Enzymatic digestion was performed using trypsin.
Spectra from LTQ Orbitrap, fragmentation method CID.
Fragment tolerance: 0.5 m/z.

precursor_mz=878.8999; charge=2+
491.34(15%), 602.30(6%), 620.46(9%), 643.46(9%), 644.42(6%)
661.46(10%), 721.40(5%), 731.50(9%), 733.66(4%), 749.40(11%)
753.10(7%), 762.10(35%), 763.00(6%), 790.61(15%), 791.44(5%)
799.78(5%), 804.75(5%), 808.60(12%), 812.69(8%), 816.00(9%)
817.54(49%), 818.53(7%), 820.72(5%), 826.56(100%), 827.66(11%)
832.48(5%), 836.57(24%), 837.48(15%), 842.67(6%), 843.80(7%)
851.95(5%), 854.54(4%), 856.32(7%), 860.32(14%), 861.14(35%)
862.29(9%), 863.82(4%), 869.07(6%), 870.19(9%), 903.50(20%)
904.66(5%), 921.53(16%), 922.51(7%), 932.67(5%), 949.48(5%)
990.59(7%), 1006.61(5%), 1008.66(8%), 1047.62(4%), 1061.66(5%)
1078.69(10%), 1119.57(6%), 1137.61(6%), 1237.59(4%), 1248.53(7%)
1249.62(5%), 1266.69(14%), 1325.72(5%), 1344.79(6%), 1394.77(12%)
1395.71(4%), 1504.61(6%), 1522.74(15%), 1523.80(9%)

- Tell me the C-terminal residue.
  Serine [S].

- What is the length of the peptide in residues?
  Number of residues: 14.

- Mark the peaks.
  491.34 = y4 | 620.46 = y5 +E | 749.40 = y6 +E | 836.57 = y7 +S | 949.48 = y8 +I | 1078.69 = y9 +E | 808.60 = b6 | 921.53 = b7 +I | 1008.66 = b8 +S | 1137.61 = b9 +E | 1266.69 = b10 +E | 1394.77 = b11 +K | 1522.74 = b12 +Q | 762.10 = b12^2 | 826.56 = b13^2 +E | 731.50 = y6-18 | 932.67 = y8-17 | 1061.66 = y9-17 | 1325.72 = y11-17 | 661.46 = b5-18 | 790.61 = b6-18 | 903.50 = b7-18 | 990.59 = b8-18 | 1119.57 = b9-18 | 1248.53 = b10-18 | 817.54 = b13-18^2 | 870.19 = precursor-18^2 | 791.44 = b6-18 13C | 837.48 = y7 13C | 904.66 = b7-18 13C | 922.51 = b7 13C | 1249.62 = b10-18 13C | 1395.71 = b11 13C | 1523.80 = b12 13C

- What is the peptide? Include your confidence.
  EWVTYEISEEKQES
How sure: confident
Not ruled out: none close

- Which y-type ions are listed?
  y4, y5, y6, y7, y8 and y9.

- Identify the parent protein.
  Thiosulfate sulfurtransferase/rhodanese-like domain-containing protein 3 (Tstd3, Q9D0B5), residues 144 to 157.